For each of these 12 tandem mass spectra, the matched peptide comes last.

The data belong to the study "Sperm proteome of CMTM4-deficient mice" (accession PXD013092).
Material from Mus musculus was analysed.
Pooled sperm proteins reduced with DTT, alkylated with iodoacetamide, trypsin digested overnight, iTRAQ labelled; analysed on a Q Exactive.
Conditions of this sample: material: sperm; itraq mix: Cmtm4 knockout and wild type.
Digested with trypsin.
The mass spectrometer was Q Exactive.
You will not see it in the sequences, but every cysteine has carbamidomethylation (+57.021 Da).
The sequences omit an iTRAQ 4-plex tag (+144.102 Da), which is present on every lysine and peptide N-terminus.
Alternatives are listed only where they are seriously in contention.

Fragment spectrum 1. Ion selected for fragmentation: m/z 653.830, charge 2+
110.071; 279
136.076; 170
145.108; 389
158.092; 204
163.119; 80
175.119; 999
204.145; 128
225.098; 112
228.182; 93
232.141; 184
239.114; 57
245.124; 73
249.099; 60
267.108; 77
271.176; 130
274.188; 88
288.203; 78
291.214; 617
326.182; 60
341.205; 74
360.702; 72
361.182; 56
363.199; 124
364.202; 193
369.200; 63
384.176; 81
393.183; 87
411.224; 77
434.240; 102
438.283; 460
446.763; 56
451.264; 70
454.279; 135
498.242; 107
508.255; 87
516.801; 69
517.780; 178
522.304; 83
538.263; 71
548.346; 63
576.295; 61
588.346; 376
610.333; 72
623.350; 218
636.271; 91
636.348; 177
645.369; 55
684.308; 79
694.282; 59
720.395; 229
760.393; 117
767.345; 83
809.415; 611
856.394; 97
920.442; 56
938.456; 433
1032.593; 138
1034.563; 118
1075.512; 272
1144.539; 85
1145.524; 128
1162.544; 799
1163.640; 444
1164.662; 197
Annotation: y1+ +R at 175.119; y2+ +I at 288.203; y3+ +Y at 451.264; y4+ +A at 522.304; y5+ +T at 623.350; y7+ +GE at 809.415; y8+ +E at 938.456; y9+ +H at 1075.512; y9++ at 538.263; b1+ +S at 232.141; b2+ +H at 369.200; b3+ +E at 498.242; b5+ +GE at 684.308; b6++ +T at 393.183; b7+ +A at 856.394; y1-NH3+ at 158.092; y2-NH3+ at 271.176; y3-NH3+ at 434.240; y8-H2O+ at 920.442; b6-H2O+ at 767.345; b6-H2O++ at 384.176; a1+ at 204.145; a2+ at 341.205; int HE-CO at 239.114; int HE-H2O at 249.099; int HE at 267.108; imm H at 110.071; imm Y at 136.076; tag ion at 145.108
Match: SHEGETAYIR
Confidence: 99%
Modifications: only the fixed ones
Monoisotopic mass: 1305.6435 Da
Bond coverage: 8 of 9
Precursor neutral mass: 1305.645 Da

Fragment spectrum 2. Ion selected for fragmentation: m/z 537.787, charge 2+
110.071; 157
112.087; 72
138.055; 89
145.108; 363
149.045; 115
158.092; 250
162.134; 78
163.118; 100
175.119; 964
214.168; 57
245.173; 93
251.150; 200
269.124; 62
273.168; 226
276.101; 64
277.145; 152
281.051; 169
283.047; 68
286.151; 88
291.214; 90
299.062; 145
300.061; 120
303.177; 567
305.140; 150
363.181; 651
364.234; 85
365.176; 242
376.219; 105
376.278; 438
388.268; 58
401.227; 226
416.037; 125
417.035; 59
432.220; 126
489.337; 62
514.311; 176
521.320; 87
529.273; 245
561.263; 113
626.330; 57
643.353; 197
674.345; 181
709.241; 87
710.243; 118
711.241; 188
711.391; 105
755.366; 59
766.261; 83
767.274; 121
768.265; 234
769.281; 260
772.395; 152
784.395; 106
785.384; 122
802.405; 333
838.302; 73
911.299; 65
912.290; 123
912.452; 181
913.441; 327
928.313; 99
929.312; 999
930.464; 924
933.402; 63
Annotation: y1+ +R at 175.119; y2+ +Q at 303.177; y3+ +E at 432.220; y4+ +E at 561.263; y5+ +I at 674.345; y6+ +Q at 802.405; b1+ +Q at 273.168; b2+ +Q at 401.227; b3+ +I at 514.311; b4+ +E at 643.353; b5+ +E at 772.395; y1-NH3+ at 158.092; y2-NH3+ at 286.151; y6-H2O+ at 784.395; y6-NH3+ at 785.384; b4-NH3+ at 626.330; b5-NH3+ at 755.366; a1+ at 245.173; prec-NH3++ at 529.273; imm R-NH3 at 112.087; tag ion at 145.108
Match: QQIEEQR
Confidence: 95%
Also possible: QQLEEQR, probability 5%
The I/L forms fit the peaks equally well.
Modifications: only the fixed ones
Monoisotopic mass: 1073.5587 Da
Bond coverage: 6 of 6
Precursor neutral mass: 1073.559 Da

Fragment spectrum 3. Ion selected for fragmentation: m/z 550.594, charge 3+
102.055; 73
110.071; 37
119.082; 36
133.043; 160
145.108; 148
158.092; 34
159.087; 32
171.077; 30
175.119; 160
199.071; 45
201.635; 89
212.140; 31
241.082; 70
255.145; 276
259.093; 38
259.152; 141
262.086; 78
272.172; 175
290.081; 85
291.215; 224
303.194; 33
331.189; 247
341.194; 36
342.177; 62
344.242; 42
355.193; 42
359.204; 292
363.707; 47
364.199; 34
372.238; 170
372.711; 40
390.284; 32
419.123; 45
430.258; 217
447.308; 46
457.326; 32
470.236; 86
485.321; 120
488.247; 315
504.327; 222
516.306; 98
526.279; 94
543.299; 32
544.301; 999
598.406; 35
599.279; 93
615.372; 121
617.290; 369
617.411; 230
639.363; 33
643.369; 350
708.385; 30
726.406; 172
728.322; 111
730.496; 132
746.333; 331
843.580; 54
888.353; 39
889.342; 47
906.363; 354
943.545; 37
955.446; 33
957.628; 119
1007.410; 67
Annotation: y1+ +R at 175.119; y2+ +P at 272.172; y3+ +S at 359.204; y4+ +E at 488.247; y5+ +E at 617.290; y6+ +E at 746.333; y7+ +C at 906.363; y8+ +T at 1007.410; b1+ +W at 331.189; b2+ +V at 430.258; b3+ +N at 544.301; b4+ +V at 643.369; y1-NH3+ at 158.092; y2-NH3+ at 255.145; y3-H2O+ at 341.194; y3-NH3+ at 342.177; y4-H2O+ at 470.236; y5-H2O+ at 599.279; y6-H2O+ at 728.322; y7-H2O+ at 888.353; y7-NH3+ at 889.342; b5-H2O+ at 726.406; a1+ at 303.194; a3+ at 516.306; a4+ at 615.372; int EE-H2O at 241.082; int EE at 259.093; int TC at 262.086; int CE at 290.081; int CEE at 419.123; imm E at 102.055; imm C(cam) at 133.043; tag ion at 145.108
Match: WVNVTCEEESPR
Confidence: 99%
Modifications: only the fixed ones
Monoisotopic mass: 1648.7637 Da
Bond coverage: 11 of 11
Precursor neutral mass: 1648.760 Da

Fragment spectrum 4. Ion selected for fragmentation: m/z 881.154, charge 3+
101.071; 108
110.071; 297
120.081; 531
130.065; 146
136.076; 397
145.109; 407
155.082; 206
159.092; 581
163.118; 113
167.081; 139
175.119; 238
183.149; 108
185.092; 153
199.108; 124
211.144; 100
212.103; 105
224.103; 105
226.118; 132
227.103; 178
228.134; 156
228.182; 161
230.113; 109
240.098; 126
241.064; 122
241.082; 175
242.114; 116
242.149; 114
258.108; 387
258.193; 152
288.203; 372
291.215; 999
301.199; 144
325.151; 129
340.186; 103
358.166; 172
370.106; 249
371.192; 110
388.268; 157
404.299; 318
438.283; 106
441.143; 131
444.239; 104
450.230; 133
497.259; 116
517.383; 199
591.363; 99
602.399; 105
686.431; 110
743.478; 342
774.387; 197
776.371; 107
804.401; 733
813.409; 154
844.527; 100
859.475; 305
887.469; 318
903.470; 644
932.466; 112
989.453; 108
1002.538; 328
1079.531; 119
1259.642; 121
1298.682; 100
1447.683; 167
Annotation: y1+ +K at 291.215; y2+ +L at 404.299; y3+ +L at 517.383; y5+ +PE at 743.478; y6+ +T at 844.527; b5+ at 774.387; b6+ +I at 887.469; b6++ at 444.239; b10+ at 1298.682; a6+ at 859.475; int PEL at 340.186; int EQI at 371.192; imm Q at 101.071; imm W at 159.092; tag ion at 145.109
Match: ERSEQIPLSNWAELTPELLK
Confidence: 90%
Modifications: only the fixed ones
Monoisotopic mass: 2640.4367 Da
Bond coverage: 8 of 19
Precursor neutral mass: 2640.440 Da

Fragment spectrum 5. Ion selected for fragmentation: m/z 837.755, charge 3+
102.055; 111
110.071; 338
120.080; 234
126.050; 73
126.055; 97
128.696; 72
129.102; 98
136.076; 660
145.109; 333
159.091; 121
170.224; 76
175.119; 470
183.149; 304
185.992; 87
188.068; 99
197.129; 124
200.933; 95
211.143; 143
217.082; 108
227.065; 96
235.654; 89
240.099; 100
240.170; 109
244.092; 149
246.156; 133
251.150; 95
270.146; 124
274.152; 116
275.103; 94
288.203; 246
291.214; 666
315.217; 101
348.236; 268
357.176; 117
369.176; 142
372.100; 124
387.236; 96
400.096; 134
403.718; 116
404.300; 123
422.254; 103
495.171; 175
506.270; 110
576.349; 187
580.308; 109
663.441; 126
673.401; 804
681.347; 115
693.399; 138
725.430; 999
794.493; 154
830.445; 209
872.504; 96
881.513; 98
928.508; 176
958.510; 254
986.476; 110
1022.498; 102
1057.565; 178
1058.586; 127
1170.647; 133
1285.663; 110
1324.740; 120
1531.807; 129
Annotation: y1+ +R at 175.119; y2+ +L at 288.203; y4+ +YE at 580.308; y5+ +I at 693.399; y6+ +H at 830.445; y7+ +Q at 958.510; y11+ at 1324.740; b1+ +E at 274.152; a1+ at 246.156; int DVGP at 369.176; imm E at 102.055; imm H at 110.071; imm Y at 136.076; tag ion at 145.109
Match: ENPETEEDVGPIVQHIYELR
Confidence: 99%
Modifications: only the fixed ones
Monoisotopic mass: 2510.2411 Da
Bond coverage: 8 of 19
Precursor neutral mass: 2510.243 Da

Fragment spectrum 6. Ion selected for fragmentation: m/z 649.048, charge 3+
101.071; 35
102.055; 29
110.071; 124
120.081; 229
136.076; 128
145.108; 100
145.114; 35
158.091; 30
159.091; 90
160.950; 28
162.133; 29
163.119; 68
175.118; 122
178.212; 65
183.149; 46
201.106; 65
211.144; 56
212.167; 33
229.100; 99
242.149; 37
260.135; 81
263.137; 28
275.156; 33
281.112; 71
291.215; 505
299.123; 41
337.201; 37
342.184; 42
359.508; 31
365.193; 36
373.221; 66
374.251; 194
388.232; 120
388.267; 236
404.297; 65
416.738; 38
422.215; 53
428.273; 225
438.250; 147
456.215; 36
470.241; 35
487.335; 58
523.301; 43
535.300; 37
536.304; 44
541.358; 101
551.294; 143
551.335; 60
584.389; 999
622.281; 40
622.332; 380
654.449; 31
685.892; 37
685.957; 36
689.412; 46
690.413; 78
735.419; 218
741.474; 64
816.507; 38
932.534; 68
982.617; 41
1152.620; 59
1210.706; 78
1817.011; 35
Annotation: y1+ +K at 291.215; y2+ +H at 428.273; y3+ +L at 541.358; y4+ +L at 654.449; y5+ +S at 741.474; y7+ +LQ at 982.617; y9+ +PM at 1210.706; b3+ +TAA at 388.232; b4+ +Y at 551.294; b5+ +A at 622.332; b6+ +I at 735.419; y11-NH3++ at 689.412; a4+ at 523.301; int IPM at 342.184; int PMLQ at 470.241; imm Q at 101.071; imm H at 110.071; imm Y at 136.076; tag ion at 145.108
Match: TAAYAIPMLQSLLHK
Confidence: 90%
Modifications: only the fixed ones
Monoisotopic mass: 1944.1110 Da
Bond coverage: 10 of 14
Precursor neutral mass: 1944.122 Da

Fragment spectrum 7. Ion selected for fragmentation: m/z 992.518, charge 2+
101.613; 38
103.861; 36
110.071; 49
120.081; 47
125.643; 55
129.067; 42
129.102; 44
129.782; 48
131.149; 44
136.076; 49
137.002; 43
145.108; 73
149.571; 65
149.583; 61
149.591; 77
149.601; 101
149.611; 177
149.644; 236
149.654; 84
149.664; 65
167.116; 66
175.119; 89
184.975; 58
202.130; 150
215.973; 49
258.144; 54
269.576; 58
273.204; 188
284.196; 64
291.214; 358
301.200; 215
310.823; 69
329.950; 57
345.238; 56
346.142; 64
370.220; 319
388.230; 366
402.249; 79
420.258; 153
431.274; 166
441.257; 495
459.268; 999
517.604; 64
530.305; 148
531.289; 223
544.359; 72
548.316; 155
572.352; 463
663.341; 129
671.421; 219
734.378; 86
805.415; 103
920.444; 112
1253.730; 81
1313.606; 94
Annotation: y1+ +K at 291.214; y2+ +E at 420.258; y3+ +Q at 548.316; y4+ +D at 663.341; y5+ +A at 734.378; y6+ +A at 805.415; y7+ +D at 920.444; y10+ +YMV at 1313.606; b1+ +G at 202.130; b2+ +V at 301.200; b3+ +S at 388.230; b4+ +A at 459.268; b5+ +I at 572.352; b6+ +V at 671.421; y2-H2O+ at 402.249; y3-H2O+ at 530.305; y3-NH3+ at 531.289; b3-H2O+ at 370.220; b4-H2O+ at 441.257; a2+ at 273.204; a4+ at 431.274; a5+ at 544.359; int VSA at 258.144; int AIV at 284.196; int MVD at 346.142; imm Y at 136.076; tag ion at 145.108
Match: GVSAIVYMVDAADQEK
Confidence: 99%
Modifications: only the fixed ones
Monoisotopic mass: 1983.0227 Da
Bond coverage: 13 of 15
Precursor neutral mass: 1983.021 Da

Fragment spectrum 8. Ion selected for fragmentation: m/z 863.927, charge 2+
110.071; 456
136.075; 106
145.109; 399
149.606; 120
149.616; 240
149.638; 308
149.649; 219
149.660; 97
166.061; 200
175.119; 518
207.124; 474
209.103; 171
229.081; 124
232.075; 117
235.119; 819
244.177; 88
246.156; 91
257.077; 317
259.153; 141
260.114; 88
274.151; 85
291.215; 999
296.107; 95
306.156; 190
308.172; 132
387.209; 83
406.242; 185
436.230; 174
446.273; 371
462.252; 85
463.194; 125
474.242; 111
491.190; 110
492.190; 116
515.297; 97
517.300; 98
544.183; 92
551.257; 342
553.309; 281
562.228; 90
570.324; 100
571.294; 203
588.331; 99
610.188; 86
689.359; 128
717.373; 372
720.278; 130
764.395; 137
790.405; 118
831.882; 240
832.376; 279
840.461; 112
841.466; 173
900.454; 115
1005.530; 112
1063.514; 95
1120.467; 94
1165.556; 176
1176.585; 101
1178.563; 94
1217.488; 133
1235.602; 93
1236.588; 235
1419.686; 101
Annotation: y1+ +R at 175.119; y2+ +A at 246.156; y4+ +NN at 474.242; y5+ +P at 571.294; y8+ +TVE at 900.454; y9+ +Y at 1063.514; y12+ +QDL at 1419.686; b1+ +Y at 308.172; b2+ +Q at 436.230; b3+ +D at 551.257; b9-H2O+ at 1235.602; b9-NH3+ at 1236.588; imm Y at 136.075; tag ion at 145.109
Match: YQDLYTVEPNNAR
Confidence: 99%
Modifications: only the fixed ones
Monoisotopic mass: 1725.8444 Da
Bond coverage: 9 of 12
Precursor neutral mass: 1725.839 Da

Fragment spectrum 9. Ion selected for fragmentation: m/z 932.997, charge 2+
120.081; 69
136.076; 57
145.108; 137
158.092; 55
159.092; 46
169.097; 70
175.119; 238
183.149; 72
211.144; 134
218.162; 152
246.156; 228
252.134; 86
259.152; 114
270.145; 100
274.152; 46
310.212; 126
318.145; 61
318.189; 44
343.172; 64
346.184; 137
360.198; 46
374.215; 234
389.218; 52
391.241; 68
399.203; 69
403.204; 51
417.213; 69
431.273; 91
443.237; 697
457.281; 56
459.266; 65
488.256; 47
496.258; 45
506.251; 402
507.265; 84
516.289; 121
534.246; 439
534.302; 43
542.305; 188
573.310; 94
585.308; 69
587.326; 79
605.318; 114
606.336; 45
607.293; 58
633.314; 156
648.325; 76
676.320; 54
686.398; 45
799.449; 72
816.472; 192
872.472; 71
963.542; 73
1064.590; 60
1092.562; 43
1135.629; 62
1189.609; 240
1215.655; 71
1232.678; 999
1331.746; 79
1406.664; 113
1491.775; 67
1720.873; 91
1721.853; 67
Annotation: y1+ +R at 175.119; y3+ +NA at 360.198; y4+ +F at 507.265; y5+ +V at 606.336; y7+ +PL at 816.472; y8+ +F at 963.542; y9+ +T at 1064.590; y10+ +A at 1135.629; y11+ +P at 1232.678; y12+ +V at 1331.746; y13+ +C at 1491.775; b1+ +T at 246.156; b2+ +Q at 374.215; b3+ +C at 534.246; b4+ +V at 633.314; y1-NH3+ at 158.092; y3-NH3+ at 343.172; y7-NH3+ at 799.449; y11-NH3+ at 1215.655; a1+ at 218.162; a3+ at 506.251; a4+ at 605.318; int PA at 169.097; int PL-CO at 183.149; int PL at 211.144; int PAT-H2O at 252.134; int PAT at 270.145; int PLV at 310.212; int PATF at 417.213; int FPLV at 457.281; imm F at 120.081; tag ion at 145.108
Match: TQCVPATFPLVFNAR
Confidence: 99%
Modifications: only the fixed ones
Monoisotopic mass: 1863.9787 Da
Bond coverage: 12 of 14
Precursor neutral mass: 1863.979 Da

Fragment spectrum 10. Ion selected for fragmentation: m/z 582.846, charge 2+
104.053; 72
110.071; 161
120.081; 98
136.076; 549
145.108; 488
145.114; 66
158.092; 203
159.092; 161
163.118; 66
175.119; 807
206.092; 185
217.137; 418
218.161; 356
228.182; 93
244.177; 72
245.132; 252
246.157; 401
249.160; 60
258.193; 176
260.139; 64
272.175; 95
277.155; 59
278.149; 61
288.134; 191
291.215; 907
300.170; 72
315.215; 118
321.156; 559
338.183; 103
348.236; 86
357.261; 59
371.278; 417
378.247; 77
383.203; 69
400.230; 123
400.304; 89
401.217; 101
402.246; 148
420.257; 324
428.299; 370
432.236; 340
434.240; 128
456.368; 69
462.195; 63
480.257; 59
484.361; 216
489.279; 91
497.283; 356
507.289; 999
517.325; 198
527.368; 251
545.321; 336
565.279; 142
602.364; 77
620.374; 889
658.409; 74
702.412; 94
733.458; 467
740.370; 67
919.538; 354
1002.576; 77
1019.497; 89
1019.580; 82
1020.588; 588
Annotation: y1+ +K at 291.215; y2+ +E at 420.257; y3+ +S at 507.289; y4+ +L at 620.374; y5+ +L at 733.458; y6+ +W at 919.538; b1+ +T at 246.157; b2+ +W at 432.236; b3+ +L at 545.321; b4+ +L at 658.409; y2-H2O+ at 402.246; y3-H2O+ at 489.279; y4-H2O+ at 602.364; a1+ at 218.161; a3+ at 517.325; int WL-CO at 272.175; int WL at 300.170; imm W at 159.092; tag ion at 145.108
Match: TWLLSEK
Confidence: 99%
Modifications: only the fixed ones
Monoisotopic mass: 1163.6794 Da
Bond coverage: 6 of 6
Precursor neutral mass: 1163.677 Da

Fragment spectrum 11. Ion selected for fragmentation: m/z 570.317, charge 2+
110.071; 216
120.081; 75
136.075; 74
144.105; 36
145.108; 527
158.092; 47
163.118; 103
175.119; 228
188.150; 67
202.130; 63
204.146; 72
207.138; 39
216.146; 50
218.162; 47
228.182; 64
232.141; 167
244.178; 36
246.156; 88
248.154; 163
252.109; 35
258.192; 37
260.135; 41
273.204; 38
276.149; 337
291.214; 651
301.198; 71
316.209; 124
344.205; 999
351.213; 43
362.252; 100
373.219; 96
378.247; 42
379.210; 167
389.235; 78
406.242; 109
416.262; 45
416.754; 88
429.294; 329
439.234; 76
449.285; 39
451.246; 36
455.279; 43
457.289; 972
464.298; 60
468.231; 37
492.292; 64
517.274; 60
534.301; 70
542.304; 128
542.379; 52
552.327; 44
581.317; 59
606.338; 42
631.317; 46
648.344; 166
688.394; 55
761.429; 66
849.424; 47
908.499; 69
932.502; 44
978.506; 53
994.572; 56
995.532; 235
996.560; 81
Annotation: y1+ +K at 291.214; y2+ +D at 406.242; y3+ +Q at 534.301; y4+ +N at 648.344; y5+ +I at 761.429; y6+ +F at 908.499; b1+ +S at 232.141; b2+ +F at 379.210; b3+ +I at 492.292; b4+ +N at 606.338; b6+ +QD at 849.424; y1-H2O+ at 273.204; y3-NH3+ at 517.274; y4-NH3+ at 631.317; a1+ at 204.146; a2+ at 351.213; a3+ at 464.298; imm F at 120.081; tag ion at 145.108
Match: SFINQDK
Confidence: 99%
Modifications: only the fixed ones
Monoisotopic mass: 1138.6226 Da
Bond coverage: 6 of 6
Precursor neutral mass: 1138.619 Da

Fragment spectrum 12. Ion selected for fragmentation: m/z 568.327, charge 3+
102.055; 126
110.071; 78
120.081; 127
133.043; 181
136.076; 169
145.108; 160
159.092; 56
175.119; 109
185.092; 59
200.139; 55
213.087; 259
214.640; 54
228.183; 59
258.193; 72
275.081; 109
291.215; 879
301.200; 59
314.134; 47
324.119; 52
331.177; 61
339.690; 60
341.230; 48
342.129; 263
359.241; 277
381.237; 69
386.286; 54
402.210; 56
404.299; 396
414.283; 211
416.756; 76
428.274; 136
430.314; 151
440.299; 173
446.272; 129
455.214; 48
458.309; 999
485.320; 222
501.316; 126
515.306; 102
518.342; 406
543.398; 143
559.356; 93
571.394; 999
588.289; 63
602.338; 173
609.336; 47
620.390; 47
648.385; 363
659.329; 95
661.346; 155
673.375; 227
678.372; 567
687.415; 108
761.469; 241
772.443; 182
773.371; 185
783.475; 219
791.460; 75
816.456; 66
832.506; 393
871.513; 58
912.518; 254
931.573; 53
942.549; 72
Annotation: y1+ +K at 291.215; y2+ +L at 404.299; y3+ +N at 518.342; y4+ +C at 678.372; y4++ at 339.690; y5+ +L at 791.460; b1+ +L at 258.193; b2+ +T at 359.241; b3+ +V at 458.309; b4+ +L at 571.394; b6+ +PD at 783.475; b7+ +E at 912.518; y2-H2O+ at 386.286; y3-NH3+ at 501.316; y4-NH3+ at 661.346; y4-NH3++ at 331.177; b2-H2O+ at 341.230; b3-H2O+ at 440.299; a3+ at 430.314; a4+ at 543.398; int PD-CO at 185.092; int PD at 213.087; int CN at 275.081; int PDE-H2O at 324.119; int PDE at 342.129; int LPDE at 455.214; imm E at 102.055; imm C(cam) at 133.043; tag ion at 145.108
Match: LTVLPDELCNLK
Confidence: 99%
Modifications: only the fixed ones
Monoisotopic mass: 1701.9579 Da
Bond coverage: 10 of 11
Precursor neutral mass: 1701.959 Da